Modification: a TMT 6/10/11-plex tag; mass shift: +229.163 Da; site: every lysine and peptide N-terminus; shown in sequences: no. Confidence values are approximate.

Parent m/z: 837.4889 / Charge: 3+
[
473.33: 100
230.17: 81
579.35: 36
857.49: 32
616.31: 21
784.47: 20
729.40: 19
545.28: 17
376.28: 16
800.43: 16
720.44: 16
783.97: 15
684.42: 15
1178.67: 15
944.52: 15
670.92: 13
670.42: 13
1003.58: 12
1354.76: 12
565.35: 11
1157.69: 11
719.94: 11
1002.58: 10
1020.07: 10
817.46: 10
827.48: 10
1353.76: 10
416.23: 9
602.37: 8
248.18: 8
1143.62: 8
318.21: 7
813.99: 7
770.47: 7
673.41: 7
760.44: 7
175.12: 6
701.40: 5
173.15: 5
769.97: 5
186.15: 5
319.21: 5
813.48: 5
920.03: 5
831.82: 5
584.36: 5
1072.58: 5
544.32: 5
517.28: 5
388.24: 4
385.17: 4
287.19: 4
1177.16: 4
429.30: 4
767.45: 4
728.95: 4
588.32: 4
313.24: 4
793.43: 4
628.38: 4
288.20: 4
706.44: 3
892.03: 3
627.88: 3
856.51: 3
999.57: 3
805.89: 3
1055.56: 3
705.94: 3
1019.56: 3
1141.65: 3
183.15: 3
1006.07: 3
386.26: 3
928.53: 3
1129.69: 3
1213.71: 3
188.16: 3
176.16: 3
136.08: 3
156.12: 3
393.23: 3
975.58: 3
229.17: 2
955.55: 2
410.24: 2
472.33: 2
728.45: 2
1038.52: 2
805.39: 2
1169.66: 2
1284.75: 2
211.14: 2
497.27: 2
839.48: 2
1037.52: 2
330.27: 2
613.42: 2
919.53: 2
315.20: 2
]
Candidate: GEEAIAKPIAQSPSAEPK
Certainty: 99%
Also possible: none in contention
Modified residues: only the fixed ones; Calculated monoisotopic mass: 2509.4360 Da; Bond coverage: 17 of 17; Source protein: Protein bangles and beads (bnb, P29746); Residues: 393-410; Residues the ladder does not order: none
Fragment annotation: {"y2": 473.33, "tag ion": 230.17, "b7++": 579.35, "y6": 857.49, "b4": 616.31, "b11++ 13C": 784.47, "b5": 729.40, "b3": 545.28, "y1": 376.28, "b6": 800.43, "b10++ 13C": 720.44, "b11++": 783.97, "b9++": 684.42, "y7": 944.52, "y11 13C": 1354.76, "b7": 1157.69, "b10++": 719.94, "b12++": 827.48, "y11": 1353.76, "b2": 416.23, "y3": 602.37, "y9": 1143.62, "y4": 673.41, "y5": 760.44, "a5": 701.40, "p-NH3+++": 831.82, "y3-H2O": 584.36, "y8": 1072.58, "a3": 517.28, "a2": 388.24, "internal PSAE": 385.17, "b1": 287.19, "internal AK": 429.30, "a4": 588.32, "b8++ 13C": 628.38, "b8++": 627.88, "y8-NH3": 1055.56, "b16++": 1019.56, "internal PI-CO": 183.15, "a7": 1129.69, "internal PIAQ": 410.24, "internal PI": 211.14, "internal PIAQS": 497.27, "y6-H2O": 839.48, "internal AIAK": 613.42, "b14++": 919.53}

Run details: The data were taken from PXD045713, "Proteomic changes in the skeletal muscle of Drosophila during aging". The origin of the sample is Drosophila melanogaster. The sample: run type: fraction series; strain: w1118; material: thorax (skeletal muscle), male; mixed conditions: age 1 week and 8 weeks; fraction: 13. Digestion enzyme: trypsin. The spectra come from Orbitrap Fusion, and fragmentation was by HCD.